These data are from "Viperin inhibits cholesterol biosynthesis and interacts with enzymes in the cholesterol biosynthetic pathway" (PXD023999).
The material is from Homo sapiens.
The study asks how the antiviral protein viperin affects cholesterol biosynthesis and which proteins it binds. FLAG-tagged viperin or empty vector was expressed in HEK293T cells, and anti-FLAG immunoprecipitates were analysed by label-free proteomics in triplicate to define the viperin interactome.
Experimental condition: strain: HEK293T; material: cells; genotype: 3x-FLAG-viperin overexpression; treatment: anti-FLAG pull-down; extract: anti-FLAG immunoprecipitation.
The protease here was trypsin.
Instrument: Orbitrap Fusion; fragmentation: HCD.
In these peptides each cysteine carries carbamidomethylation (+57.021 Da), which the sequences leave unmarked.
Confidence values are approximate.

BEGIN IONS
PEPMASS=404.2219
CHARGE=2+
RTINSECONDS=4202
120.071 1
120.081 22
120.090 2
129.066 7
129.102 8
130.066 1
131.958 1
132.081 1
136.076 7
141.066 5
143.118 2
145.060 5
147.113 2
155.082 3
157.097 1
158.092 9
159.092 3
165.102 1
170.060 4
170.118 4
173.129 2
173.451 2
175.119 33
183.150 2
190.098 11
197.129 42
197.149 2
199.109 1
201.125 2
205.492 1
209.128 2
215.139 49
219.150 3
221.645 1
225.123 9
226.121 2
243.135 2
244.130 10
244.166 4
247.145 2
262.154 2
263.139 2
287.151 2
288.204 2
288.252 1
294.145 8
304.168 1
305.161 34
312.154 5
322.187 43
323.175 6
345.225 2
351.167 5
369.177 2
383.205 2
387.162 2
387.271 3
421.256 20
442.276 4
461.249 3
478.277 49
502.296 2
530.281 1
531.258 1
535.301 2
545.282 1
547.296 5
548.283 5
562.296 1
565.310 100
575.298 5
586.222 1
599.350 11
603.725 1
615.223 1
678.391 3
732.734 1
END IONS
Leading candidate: ELSGVFR 99%
Modified residues: none
Theoretical neutral mass: 806.4287 Da
Error: +0.7 ppm
Intensity explained: 70%
Backbone bonds with an ion: 6 of 6
From protein: Insulin receptor substrate 4 (IRS4, O14654)
Protein positions: 249-255
Taxon: Homo sapiens
Precursor neutral mass: 806.429 Da
Order not shown by the fragments: none
Peak identities:
175.12	y1
322.19	y2
421.26	y3
478.28	y4
565.31	y5
678.39	y6
243.14	b2
158.09	y1-NH3
305.16	y2-NH3
461.25	y4-NH3
547.30	y5-H2O
548.28	y5-NH3
225.12	b2-H2O
312.15	b3-H2O
369.18	b4-H2O
215.14	a2
129.10	int(GV-CO)
145.06	int(SG)
157.10	int(GV)
173.13	int(LS-CO)
201.13	int(LS)
219.15	int(VF-CO)
244.13	int(SGV)
247.15	int(VF)
304.17	int(GVF)
120.08	imm. F